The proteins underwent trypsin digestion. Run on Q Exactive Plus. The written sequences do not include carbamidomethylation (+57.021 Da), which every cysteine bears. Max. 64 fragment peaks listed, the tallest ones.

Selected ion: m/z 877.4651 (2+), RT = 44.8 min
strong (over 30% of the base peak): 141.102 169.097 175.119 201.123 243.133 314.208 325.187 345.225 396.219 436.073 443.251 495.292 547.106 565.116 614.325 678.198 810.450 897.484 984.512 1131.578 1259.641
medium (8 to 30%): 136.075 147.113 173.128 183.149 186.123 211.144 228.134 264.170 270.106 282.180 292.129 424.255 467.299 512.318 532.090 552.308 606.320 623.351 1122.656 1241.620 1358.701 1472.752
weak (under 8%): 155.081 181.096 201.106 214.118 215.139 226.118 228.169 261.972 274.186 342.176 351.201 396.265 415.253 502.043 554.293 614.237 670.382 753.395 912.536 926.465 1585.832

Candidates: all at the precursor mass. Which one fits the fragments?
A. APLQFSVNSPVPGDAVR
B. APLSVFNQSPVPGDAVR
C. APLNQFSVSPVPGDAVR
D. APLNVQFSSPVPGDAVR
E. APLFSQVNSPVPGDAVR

D = APLNVQFSSPVPGDAVR. The b and y ions that match come to 10 for A, 10 for B, 12 for C, 16 for D and 10 for E.

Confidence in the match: 99%
Interpreted peaks:
* 141.10 = a2
* 155.08 = PG internal
* 169.10 = b2
* 175.12 = y1
* 183.15 = PL-CO internal
* 186.12 = NV-CO internal
* 211.14 = PL internal
* 214.12 = NV internal
* 228.13 = LN internal
* 264.17 = b3-H2O
* 270.11 = PGD internal
* 274.19 = y2
* 282.18 = b3
* 325.19 = PLN internal
* 342.18 = NVQ internal
* 345.23 = y3
* 351.20 = PVPG internal
* 424.26 = PLNV internal
* 467.30 = a5
* 495.29 = b5
* 606.32 = b6-NH3
* 614.33 = y6
* 623.35 = b6
* 753.40 = b7-NH3
* 810.45 = y8
* 897.48 = y9
* 926.47 = b9-H2O
* 984.51 = y10
* 1131.58 = y11
* 1241.62 = y12-H2O
* 1259.64 = y12
* 1358.70 = y13
* 1472.75 = y14
* 1585.83 = y15